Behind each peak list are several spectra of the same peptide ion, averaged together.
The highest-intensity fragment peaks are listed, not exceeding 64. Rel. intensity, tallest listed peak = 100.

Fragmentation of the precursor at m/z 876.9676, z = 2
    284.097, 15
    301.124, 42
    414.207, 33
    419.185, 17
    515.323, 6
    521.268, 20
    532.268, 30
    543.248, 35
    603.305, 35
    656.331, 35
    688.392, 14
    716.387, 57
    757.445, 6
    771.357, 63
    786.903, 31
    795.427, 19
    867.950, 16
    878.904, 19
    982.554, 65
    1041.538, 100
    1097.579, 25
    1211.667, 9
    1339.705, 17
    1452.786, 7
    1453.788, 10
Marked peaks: 515.323: y5 | 757.445: y7 +LE | 982.554: y9 +PQ | 1097.579: y10 +D | 1339.705: y12 +EL | 1452.786: y13 +I | 795.427: y14++ +H | 301.124: b2 +YH | 414.207: b3 +I | 543.248: b4 +E | 656.331: b5 +L | 771.357: b6 +D | 867.950: precursor-H2O++ | 1453.788: y13 iso1
Suggested sequence: YHIELDPQLEALVGR
Probability: 99%
Alternative assignments: nothing close
Share of listed intensity explained: 52%
Residues the ladder does not order: P7-Q8, L9-E10, A11-R15

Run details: Taxon: Zea mays. Fragmentation was carried out by CID.